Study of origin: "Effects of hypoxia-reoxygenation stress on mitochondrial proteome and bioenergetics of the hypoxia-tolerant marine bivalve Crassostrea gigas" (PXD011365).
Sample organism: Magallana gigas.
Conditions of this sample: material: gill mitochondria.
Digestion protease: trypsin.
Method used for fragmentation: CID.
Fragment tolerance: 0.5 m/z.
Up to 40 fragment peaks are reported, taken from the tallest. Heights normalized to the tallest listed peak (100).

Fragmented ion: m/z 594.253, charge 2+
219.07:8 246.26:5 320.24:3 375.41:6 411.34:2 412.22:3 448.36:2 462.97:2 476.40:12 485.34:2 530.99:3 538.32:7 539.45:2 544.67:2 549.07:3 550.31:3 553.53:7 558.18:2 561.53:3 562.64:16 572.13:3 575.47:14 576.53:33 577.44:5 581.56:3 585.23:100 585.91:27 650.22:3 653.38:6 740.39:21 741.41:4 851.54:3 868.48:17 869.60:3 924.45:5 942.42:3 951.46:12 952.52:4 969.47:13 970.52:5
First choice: M[+15.9949]ATQSDYEAR - 99%
PTMs: oxidation on M1 | Calculated monoisotopic mass: 1186.4925 Da | Explained intensity: 64% | Bond coverage: 7 of 9 | From protein: Receptor ligand binding region domain-containing protein (A0A8W8KBL8) | Taxon: Magallana gigas | Observed mass: 1186.491 Da
Explained peaks:
- 219.07: b2
- 246.26: y2
- 320.24: b3
- 375.41: y3
- 448.36: b4
- 476.40: y8-H2O 2+
- 485.34: y8 2+
- 538.32: y4
- 539.45: y4 M+1
- 585.23: precursor-H2O 2+
- 650.22: b6
- 653.38: y5
- 740.39: y6
- 741.41: y6 M+1
- 868.48: y7
- 869.60: y7 M+1
- 924.45: b8-H2O
- 942.42: b8
- 951.46: y8-H2O
- 969.47: y8
- 970.52: y8 M+1